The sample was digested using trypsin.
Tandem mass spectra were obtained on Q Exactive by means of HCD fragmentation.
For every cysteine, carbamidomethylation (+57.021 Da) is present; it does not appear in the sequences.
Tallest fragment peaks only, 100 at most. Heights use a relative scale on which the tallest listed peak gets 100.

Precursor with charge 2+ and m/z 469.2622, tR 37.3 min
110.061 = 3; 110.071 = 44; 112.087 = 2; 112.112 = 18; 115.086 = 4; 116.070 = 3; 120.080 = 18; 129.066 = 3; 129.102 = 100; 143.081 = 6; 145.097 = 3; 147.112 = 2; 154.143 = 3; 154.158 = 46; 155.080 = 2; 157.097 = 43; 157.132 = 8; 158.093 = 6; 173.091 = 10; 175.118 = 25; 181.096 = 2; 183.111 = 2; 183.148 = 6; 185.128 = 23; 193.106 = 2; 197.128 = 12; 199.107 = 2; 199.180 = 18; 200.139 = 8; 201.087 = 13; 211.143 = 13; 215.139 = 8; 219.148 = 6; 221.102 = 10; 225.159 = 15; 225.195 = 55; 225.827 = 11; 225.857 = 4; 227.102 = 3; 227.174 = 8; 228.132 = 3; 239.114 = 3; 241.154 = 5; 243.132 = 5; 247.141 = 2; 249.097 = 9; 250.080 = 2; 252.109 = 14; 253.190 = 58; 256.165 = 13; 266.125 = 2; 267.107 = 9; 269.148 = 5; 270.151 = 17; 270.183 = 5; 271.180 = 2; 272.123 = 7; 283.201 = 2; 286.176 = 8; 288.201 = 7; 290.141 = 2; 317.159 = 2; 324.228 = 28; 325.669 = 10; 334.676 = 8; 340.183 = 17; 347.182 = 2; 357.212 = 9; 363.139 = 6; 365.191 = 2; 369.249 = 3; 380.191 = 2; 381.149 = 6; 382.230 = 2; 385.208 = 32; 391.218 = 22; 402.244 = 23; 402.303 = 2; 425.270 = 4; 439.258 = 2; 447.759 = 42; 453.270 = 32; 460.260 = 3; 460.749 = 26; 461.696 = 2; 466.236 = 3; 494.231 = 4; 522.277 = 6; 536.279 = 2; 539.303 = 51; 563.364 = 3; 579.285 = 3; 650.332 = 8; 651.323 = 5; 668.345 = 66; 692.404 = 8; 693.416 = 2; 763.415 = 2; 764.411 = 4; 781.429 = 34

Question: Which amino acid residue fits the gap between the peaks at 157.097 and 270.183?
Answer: The spacing comes out at 113.086. That corresponds to leucine or isoleucine (L/I), residue mass 113.084.

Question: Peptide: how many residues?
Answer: 7 residues in total.

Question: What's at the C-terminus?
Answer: Arginine, i.e. R.

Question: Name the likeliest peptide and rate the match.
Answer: [Carbamyl]-IIEHNIR
Match confidence: 85%
Competing matches: something else (15%)

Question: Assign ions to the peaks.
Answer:
- 175.118: y(1)
- 288.201: y(2)
- 402.244: y(3)
- 539.303: y(4)
- 270.151: y(4)++
- 668.345: y(5)
- 334.676: y(5)++
- 781.429: y(6)
- 391.218: y(6)++
- 157.097: b(1)
- 270.183: b(2)
- 536.279: b(4)
- 325.669: b(5)++
- 158.093: y(1)-NH3
- 522.277: y(4)-NH3
- 651.323: y(5)-NH3
- 129.102: a(1)
- 460.260: precursor-H2O++
- 460.749: precursor-NH3++
- 200.139: NI-CO internal
- 215.139: IE-CO internal
- 228.132: NI internal
- 239.114: EH-CO internal
- 243.132: IE internal
- 249.097: EH-H2O internal
- 252.109: HN internal
- 267.107: EH internal
- 363.139: EHN-H2O internal
- 365.191: HNI internal
- 380.191: IEH internal
- 381.149: EHN internal
- 494.231: IEHN internal
- 110.071: imm H
- 112.087: imm R-NH3

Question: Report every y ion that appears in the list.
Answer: y1, y2, y3, y4, y5 and y6.

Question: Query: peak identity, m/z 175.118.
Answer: The peak at m/z 175.118 comes from y(1), that is, the last residue (R), charge 1+.

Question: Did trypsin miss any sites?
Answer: Count: 0.